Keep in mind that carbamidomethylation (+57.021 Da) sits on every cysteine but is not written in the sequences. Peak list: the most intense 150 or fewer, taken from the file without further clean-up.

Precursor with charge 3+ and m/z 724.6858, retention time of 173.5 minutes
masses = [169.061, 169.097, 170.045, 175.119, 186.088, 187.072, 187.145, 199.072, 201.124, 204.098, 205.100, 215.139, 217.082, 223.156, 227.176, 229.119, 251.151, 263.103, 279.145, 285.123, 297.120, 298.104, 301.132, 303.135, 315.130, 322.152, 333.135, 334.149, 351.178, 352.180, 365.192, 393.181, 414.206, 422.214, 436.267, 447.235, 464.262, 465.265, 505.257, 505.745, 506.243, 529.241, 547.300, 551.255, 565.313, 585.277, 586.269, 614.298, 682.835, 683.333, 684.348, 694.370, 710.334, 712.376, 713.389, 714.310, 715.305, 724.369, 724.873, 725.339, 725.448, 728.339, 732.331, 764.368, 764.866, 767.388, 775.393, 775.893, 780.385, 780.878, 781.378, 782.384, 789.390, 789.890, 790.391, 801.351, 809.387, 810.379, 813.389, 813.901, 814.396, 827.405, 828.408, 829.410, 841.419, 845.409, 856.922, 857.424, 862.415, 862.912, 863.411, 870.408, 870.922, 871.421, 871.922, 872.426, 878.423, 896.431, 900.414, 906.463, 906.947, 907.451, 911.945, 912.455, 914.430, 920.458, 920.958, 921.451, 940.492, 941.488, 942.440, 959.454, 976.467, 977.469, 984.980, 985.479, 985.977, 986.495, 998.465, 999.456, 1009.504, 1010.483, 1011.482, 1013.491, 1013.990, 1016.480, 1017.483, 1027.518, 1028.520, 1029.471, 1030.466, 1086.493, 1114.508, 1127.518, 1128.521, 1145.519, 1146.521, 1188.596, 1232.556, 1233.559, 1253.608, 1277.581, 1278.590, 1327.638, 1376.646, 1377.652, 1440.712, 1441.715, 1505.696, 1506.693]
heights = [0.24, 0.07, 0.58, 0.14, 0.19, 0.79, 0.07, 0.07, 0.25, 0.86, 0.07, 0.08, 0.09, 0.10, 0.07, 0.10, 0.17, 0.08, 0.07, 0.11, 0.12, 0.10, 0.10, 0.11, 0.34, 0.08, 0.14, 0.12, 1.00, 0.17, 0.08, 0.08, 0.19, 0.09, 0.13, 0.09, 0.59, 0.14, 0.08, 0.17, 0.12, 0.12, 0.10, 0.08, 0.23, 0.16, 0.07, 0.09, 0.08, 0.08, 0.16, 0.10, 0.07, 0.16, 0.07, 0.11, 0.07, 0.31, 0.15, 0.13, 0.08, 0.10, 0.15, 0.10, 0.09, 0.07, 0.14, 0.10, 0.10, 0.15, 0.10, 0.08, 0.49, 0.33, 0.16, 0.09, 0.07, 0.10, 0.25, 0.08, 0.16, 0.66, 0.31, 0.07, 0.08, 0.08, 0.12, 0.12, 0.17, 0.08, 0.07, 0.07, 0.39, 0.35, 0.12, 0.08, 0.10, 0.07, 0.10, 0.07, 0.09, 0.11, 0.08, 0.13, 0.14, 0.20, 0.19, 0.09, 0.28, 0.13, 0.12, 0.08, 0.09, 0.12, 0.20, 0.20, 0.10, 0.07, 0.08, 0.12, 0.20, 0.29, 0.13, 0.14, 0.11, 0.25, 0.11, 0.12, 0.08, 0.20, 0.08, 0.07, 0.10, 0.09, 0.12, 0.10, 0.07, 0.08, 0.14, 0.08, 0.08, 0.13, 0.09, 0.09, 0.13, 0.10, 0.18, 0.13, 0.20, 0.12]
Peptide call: VNHITFDLSEGNLHYVEGQ
Confidence: 0.99
Calculated mass: 2171.0283 Da | Precursor mass error: +3.3 ppm | Matched intensity: 68% | Bond coverage: 16 of 18 | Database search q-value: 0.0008 | Residues the ladder does not order: V1-H3
Peak labels: 204.098 is y(2), 333.135 is y(3), 732.331 is y(6), 845.409 is y(7), 959.454 is y(8), 1016.480 is y(9), 1145.519 is y(10), 1232.556 is y(11), 351.178 is b(3), 464.262 is b(4), 565.313 is b(5), 712.376 is b(6), 827.405 is b(7), 414.206 is b(7)^2+, 940.492 is b(8), 1027.518 is b(9), 1327.638 is b(12), 1440.712 is b(13), 789.390 is b(14)^2+, 870.922 is b(15)^2+, 920.458 is b(16)^2+, 984.980 is b(17)^2+, 1013.491 is b(18)^2+, 186.088 is y(2)-H2O, 187.072 is y(2)-NH3, 315.130 is y(3)-H2O, 714.310 is y(6)-H2O, 942.440 is y(8)-NH3, 998.465 is y(9)-H2O, 999.456 is y(9)-NH3, 1127.518 is y(10)-H2O, 334.149 is b(3)-NH3, 447.235 is b(4)-NH3, 547.300 is b(5)-H2O, 694.370 is b(6)-H2O, 809.387 is b(7)-H2O, 810.379 is b(7)-NH3, 1009.504 is b(9)-H2O, 1010.483 is b(9)-NH3, 505.257 is b(9)-H2O^2+, 505.745 is b(9)-NH3^2+, 780.385 is b(14)-H2O^2+, 780.878 is b(14)-NH3^2+, 862.415 is b(15)-NH3^2+, 911.945 is b(16)-NH3^2+, 976.467 is b(17)-NH3^2+, 436.267 is a(4), 187.145 is IT-CO internal, 199.072 is SE-H2O internal, 201.124 is LS internal, 215.139 is IT internal, 217.082 is SE internal, 223.156 is HI-CO internal, 229.119 is DL internal, 251.151 is HI internal, 263.103 is FD internal, 301.132 is HY internal, 365.192 is NHI internal, 422.214 is GNLH internal, 529.241 is HYVE internal, 205.100 is y(2) isotope, 352.180 is b(3) isotope, 465.265 is b(4) isotope, 506.243 is b(9)-NH3^2+ isotope, 781.378 is b(14)-NH3^2+ isotope, 789.890 is b(14)^2+ isotope, 790.391 is b(14)^2+ 2nd isotope, 828.408 is b(7) isotope, 829.410 is b(7) 2nd isotope, 862.912 is b(15)-NH3^2+ isotope, 863.411 is b(15)-NH3^2+ 2nd isotope, 871.421 is b(15)^2+ isotope, 871.922 is b(15)^2+ 2nd isotope, 872.426 is b(15)^2+ 3rd isotope, 920.958 is b(16)^2+ isotope, 941.488 is b(8) isotope, 985.479 is b(17)^2+ isotope, 985.977 is b(17)^2+ 2nd isotope, 1011.482 is b(9)-NH3 isotope, 1013.990 is b(18)^2+ isotope, 1017.483 is y(9) isotope, 1028.520 is b(9) isotope, 1128.521 is y(10)-H2O isotope, 1146.521 is y(10) isotope, 1233.559 is y(11) isotope, 1441.715 is b(13) isotope

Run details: Cleavage enzyme: trypsin. Fragmentation by HCD; spectra measured on Q Exactive.